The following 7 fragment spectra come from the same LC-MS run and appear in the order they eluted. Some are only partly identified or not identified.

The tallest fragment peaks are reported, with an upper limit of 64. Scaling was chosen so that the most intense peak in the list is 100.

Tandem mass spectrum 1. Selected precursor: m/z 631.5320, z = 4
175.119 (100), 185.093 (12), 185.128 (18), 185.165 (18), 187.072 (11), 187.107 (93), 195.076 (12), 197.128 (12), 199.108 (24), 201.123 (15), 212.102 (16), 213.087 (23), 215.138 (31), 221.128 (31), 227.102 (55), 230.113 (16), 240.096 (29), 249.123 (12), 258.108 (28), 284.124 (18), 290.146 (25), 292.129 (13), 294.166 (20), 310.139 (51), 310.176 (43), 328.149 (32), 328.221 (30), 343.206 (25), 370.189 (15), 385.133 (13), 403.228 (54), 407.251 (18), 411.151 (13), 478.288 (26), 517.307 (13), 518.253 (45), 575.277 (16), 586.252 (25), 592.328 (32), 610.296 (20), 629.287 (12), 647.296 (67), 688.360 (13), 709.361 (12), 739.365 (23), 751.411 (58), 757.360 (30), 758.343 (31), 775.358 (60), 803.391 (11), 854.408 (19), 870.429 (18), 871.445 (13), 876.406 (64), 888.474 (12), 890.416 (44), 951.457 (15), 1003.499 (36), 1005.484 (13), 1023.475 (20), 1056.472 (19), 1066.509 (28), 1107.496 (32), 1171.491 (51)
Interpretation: RHLANM[Oxidation]MGEDPETFTQEDIDR with an M+2 precursor
Match probability: 95%
Theoretical neutral mass: 2520.1009 Da | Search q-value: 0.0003 | From protein: Small ribosomal subunit protein uS9m (MRPS9, P82933) | Order taken from the database: R1-H2, M7-E9, P11-T13
Fragment matches:
m/z 175.119: y1
m/z 647.296: y5
m/z 876.406: y7
m/z 775.358: y6
m/z 227.102: int(PE)
m/z 403.228: y3
m/z 1171.491: b10
m/z 310.139: int(PET-H2O)
m/z 518.253: y4
m/z 592.328: b5
m/z 1107.496: y9-NH3
m/z 328.149: int(PET)
m/z 221.128: int(TF-CO)
m/z 240.096: int(QE-H2O)
m/z 258.108: int(QE)
m/z 478.288: b4
m/z 290.146: y2
m/z 586.252: b10++
m/z 199.108: int(PE-CO)
m/z 213.087: int(DP)
m/z 739.365: b6
m/z 294.166: b2
m/z 1023.475: y8
m/z 1056.472: b9
m/z 407.251: b3
m/z 185.128: int(LA)
m/z 230.113: int(TQ)
m/z 212.102: int(TQ-H2O)
m/z 370.189: b6++
m/z 185.093: int(DP-CO)
m/z 249.123: int(TF)
m/z 629.287: y5-H2O
m/z 187.072: int(GE)

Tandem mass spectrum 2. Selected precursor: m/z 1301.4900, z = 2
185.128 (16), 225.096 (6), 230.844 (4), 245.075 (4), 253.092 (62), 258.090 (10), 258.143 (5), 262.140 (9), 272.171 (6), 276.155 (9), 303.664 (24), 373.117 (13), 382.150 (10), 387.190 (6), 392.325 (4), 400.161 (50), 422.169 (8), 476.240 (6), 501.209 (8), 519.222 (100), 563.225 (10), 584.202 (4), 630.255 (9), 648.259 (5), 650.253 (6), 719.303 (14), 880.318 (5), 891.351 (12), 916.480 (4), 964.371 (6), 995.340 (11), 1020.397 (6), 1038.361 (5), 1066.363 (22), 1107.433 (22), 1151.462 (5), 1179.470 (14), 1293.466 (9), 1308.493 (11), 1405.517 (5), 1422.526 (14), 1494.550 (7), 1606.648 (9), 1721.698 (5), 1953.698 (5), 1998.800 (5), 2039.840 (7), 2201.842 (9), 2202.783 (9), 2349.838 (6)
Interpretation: DHFYSDDDAIEADSEGDAEPC[Carbamidomethyl]DK with an M+1 precursor
Match probability: 99%
Theoretical neutral mass: 2599.9769 Da | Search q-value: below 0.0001 | From protein: RRP15-like protein (RRP15, Q9Y3B9) | Order taken from the database: D1-H2, A12-D13, G16-D17, D22-K23
Fragment matches:
m/z 519.222: y4
m/z 253.092: b2
m/z 400.161: b3
m/z 1107.433: y10
m/z 1066.363: b9
m/z 185.128: int(AI)
m/z 719.303: y6
m/z 1179.470: b10
m/z 1422.526: y13
m/z 373.117: int(PC[Carbamidomethyl]D)
m/z 891.351: y8
m/z 1308.493: b11
m/z 995.340: b8
m/z 258.090: int(PC[Carbamidomethyl])
m/z 382.150: b3-H2O
m/z 563.225: b4
m/z 630.255: y5-H2O
m/z 262.140: y2
m/z 1606.648: y15
m/z 1293.466: y12
m/z 2201.842: y20
m/z 501.209: y4-H2O
m/z 422.169: y3
m/z 1494.550: b13
m/z 225.096: a2
m/z 1020.397: y9
m/z 650.253: b5
m/z 880.318: b7
m/z 1151.462: a10
m/z 1953.698: b18
m/z 1405.517: y13-NH3
m/z 1721.698: y16
m/z 648.259: y5

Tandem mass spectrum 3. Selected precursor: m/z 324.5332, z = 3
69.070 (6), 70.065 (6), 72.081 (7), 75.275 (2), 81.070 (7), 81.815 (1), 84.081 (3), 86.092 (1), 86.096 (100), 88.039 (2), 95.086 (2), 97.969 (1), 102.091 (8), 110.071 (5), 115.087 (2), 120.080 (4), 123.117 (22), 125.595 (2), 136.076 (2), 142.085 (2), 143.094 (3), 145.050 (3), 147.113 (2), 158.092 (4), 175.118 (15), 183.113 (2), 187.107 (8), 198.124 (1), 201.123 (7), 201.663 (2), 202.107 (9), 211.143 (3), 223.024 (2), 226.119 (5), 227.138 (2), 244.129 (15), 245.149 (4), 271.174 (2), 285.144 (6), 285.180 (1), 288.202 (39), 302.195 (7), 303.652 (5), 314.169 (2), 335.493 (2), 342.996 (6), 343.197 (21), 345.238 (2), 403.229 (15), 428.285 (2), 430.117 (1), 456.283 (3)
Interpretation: GK[Carboxymethyl]VLIDIR
Match probability: 75%
Fragment matches:
m/z 86.096: L/I immonium
m/z 288.202: y2
m/z 343.197: b3
m/z 244.129: b2
m/z 403.229: y3
m/z 175.118: y1
m/z 72.081: V immonium
m/z 226.119: b2-H2O
m/z 158.092: y1-NH3
m/z 456.283: b4
m/z 428.285: a4
m/z 88.039: D immonium
m/z 271.174: y2-NH3

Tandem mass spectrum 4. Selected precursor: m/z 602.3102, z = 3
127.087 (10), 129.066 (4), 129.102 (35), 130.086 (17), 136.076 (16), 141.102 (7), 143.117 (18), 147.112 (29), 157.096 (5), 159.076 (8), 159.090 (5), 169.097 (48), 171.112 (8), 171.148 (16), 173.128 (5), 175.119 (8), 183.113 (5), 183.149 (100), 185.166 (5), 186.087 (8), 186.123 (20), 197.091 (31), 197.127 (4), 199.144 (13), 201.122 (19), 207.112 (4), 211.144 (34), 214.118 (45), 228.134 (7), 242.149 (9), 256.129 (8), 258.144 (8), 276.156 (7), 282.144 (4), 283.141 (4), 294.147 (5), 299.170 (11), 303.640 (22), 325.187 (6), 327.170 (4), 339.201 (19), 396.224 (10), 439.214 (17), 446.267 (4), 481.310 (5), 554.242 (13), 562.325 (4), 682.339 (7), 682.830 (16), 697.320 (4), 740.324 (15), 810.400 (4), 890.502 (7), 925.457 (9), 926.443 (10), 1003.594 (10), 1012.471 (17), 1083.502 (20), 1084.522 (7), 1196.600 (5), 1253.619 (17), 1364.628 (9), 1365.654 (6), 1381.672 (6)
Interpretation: VNPIQGLASK[Carbamidomethyl]WDYEK
Match probability: 90%
Theoretical neutral mass: 1803.9155 Da | Error: -3.8 ppm | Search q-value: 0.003 | From protein: Cytochrome c oxidase subunit 4 isoform 1, mitochondrial (COX4I1, P13073) | Order taken from the database: V1-N2, P3-I4
Fragment matches:
m/z 214.118: b2
m/z 129.102: y1-H2O
m/z 197.091: b2-NH3
m/z 147.112: y1
m/z 1083.502: y8
m/z 186.123: a2
m/z 339.201: int(PIQ)
m/z 1253.619: y10
m/z 130.086: y1-NH3
m/z 1012.471: y7
m/z 439.214: y3
m/z 136.076: Y immonium
m/z 682.830: y11-NH3++
m/z 740.324: y5
m/z 554.242: y4
m/z 299.170: int(IQG)
m/z 396.224: int(PIQG)
m/z 925.457: y6
m/z 242.149: int(GLA)
m/z 1364.628: y11-NH3
m/z 258.144: y2-H2O
m/z 682.339: y11-H2O++
m/z 276.156: y2
m/z 325.187: int(NPI)
m/z 1381.672: y11
m/z 1196.600: y9
m/z 159.090: W immonium
m/z 294.147: b3-NH3

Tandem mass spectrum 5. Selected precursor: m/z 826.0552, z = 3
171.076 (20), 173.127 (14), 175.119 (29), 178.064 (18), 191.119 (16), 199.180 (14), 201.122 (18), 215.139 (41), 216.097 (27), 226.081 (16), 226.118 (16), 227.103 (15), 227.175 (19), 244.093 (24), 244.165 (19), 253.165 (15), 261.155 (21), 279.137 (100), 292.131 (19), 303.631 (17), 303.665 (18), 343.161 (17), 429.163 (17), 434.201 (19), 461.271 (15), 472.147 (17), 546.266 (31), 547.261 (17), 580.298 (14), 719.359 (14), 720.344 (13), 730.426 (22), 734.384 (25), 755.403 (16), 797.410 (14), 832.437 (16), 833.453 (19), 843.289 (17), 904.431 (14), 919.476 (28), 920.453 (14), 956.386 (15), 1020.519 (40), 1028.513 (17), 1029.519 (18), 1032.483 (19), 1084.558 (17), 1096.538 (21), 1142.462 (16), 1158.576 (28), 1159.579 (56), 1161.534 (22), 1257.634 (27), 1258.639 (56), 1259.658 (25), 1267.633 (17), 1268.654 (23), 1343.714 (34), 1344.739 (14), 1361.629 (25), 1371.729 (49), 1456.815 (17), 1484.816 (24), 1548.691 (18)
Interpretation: TSTSNVEQYQAM[Oxidation]VTSLEESLNK with an M+1 precursor
Match probability: 85%
Theoretical neutral mass: 2474.1483 Da | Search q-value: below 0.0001 | From protein: Nucleoprotein TPR (TPR, P12270) | Order taken from the database: T1-V13, S19-L20, N21-K22
Fragment matches:
m/z 1020.519: y9
m/z 919.476: y8
m/z 261.155: y2
m/z 171.076: b2-H2O
m/z 832.437: y7
m/z 461.271: y4
m/z 719.359: y6

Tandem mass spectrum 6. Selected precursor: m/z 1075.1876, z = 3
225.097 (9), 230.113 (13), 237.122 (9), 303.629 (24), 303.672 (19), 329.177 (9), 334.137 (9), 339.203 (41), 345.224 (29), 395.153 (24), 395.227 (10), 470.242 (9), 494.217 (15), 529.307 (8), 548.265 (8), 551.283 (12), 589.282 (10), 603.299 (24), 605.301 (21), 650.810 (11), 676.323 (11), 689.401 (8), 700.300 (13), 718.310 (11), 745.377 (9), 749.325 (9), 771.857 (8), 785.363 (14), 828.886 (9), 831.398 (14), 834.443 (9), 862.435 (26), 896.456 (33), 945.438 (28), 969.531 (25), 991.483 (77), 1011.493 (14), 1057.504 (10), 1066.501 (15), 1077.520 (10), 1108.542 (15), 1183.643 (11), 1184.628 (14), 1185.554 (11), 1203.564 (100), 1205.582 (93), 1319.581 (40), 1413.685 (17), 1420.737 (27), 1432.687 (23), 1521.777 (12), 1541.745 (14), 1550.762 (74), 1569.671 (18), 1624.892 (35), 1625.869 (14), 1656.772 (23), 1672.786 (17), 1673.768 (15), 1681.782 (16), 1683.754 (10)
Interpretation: RYLGDASVEPDPLQMPTFPPDYGFPERK with an M+1 precursor
Match probability: 90%
Theoretical neutral mass: 3221.5492 Da | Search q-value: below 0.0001 | From protein: NADH dehydrogenase [ubiquinone] 1 beta subcomplex subunit 7 (NDUFB7, P17568) | Order taken from the database: R1-D5, A6-V8, P10-D11, P16-F18, Y22-F24, P25-K28
Fragment matches:
m/z 1203.564: b11
m/z 1205.582: y10
m/z 991.483: b9
m/z 1550.762: y13
m/z 339.203: int(PLQ)
m/z 896.456: y7
m/z 862.435: b8
m/z 603.299: y10++
m/z 605.301: b5
m/z 1413.685: b13
m/z 1672.786: b15
m/z 1681.782: y14
m/z 1108.542: y9
m/z 1541.745: b14
m/z 1011.493: y8
m/z 551.283: int(PDPLQ)
m/z 650.810: b12++
m/z 1185.554: b11-H2O
m/z 470.242: int(PLQM)
m/z 745.377: b7-H2O
m/z 834.443: a8
m/z 529.307: y4

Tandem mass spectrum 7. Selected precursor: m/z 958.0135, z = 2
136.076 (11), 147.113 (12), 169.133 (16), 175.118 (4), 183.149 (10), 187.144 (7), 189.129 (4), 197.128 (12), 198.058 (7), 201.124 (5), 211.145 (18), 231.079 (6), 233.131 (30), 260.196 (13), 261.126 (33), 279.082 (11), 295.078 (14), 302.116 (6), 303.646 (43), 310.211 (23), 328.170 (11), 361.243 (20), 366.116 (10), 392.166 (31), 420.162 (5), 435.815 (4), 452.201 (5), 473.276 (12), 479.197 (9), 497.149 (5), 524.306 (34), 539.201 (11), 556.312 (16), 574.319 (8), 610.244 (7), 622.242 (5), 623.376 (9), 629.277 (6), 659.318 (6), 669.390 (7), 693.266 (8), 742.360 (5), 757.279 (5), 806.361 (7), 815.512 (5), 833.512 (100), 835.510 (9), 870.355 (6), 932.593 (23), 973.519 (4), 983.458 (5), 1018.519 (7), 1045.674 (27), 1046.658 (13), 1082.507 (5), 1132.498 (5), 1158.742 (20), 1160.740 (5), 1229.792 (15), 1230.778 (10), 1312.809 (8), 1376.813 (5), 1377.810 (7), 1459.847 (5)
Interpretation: M[Oxidation]LMMM[Dioxidation]ALLVPLVYTIK
Match probability: 55%
Lower-ranked matches: M[Oxidation]LMM[Dioxidation]MALLVPLVYTIK - 25%; MLMM[Dioxidation]M[Oxidation]ALLVPLVYTIK - 5%
Positional isomers that this scan does not fully resolve.
From protein: Cytochrome c1, heme protein, mitochondrial (CYC1, P08574)
Fragment matches, taking the likeliest candidate:
m/z 833.512: y7
m/z 524.306: y4
m/z 261.126: b2
m/z 392.166: b3
m/z 233.131: a2
m/z 1045.674: y9
m/z 310.211: int(LVP)
m/z 932.593: y8
m/z 361.243: y3
m/z 1158.742: y10
m/z 211.145: int(PL)
m/z 1229.792: y11
m/z 295.078: int(MM[Dioxidation])
m/z 260.196: y2
m/z 473.276: int(PLVY)
m/z 197.128: b2-CH4SO
m/z 147.113: y1
m/z 136.076: Y immonium
m/z 328.170: b3-CH4SO
m/z 539.201: int(LMMM[Dioxidation])
m/z 366.116: int(MM[Dioxidation]A)
m/z 183.149: int(PL-CO)
m/z 623.376: y5
m/z 479.197: int(MM[Dioxidation]AL)
m/z 574.319: int(PLVYT)
m/z 806.361: b7-CH4SO
m/z 870.355: b7
m/z 622.242: b5-CH4SO
m/z 815.512: y7-H2O
m/z 1082.507: b9
m/z 757.279: b6

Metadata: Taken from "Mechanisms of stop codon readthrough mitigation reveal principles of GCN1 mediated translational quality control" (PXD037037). Species listed for the study: Caenorhabditis elegans and Homo sapiens. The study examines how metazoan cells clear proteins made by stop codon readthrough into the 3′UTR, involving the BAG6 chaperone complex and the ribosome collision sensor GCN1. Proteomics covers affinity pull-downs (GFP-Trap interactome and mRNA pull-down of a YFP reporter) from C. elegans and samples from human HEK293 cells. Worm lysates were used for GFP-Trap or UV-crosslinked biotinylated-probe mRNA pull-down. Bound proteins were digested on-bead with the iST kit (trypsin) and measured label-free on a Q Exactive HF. Proteins were subjected to digestion with trypsin. The peptide ions were fragmented by HCD; the mass spectrometer was Q Exactive HF.